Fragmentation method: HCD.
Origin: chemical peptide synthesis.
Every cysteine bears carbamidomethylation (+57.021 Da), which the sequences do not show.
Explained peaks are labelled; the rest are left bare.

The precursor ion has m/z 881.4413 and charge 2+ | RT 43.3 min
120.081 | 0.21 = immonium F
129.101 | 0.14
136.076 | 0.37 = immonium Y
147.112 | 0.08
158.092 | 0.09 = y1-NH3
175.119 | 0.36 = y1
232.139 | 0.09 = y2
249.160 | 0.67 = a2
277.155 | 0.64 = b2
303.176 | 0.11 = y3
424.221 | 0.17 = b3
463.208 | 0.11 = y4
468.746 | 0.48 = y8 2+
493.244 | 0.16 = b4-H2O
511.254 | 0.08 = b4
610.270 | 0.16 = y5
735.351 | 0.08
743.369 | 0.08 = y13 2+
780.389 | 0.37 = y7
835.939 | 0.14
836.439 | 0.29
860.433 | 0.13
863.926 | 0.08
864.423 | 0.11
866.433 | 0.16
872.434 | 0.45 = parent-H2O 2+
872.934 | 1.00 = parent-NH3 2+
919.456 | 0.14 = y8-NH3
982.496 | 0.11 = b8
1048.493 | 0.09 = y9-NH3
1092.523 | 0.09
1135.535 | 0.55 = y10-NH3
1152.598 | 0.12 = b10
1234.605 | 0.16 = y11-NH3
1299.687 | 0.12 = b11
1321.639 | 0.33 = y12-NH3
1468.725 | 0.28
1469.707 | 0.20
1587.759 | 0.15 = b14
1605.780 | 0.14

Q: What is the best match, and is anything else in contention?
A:
- YLFSVSERGIFCAGR | 99%

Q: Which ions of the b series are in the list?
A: b2, b3, b4, b8, b10, b11 and b14.

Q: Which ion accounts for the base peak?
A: The ion parent-NH3 2+ gives the peak at m/z 872.934; it corresponds to the whole peptide after loss of ammonia.

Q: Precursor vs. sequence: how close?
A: Taking 881.4407 as the calculated m/z, the error equals +0.7 ppm.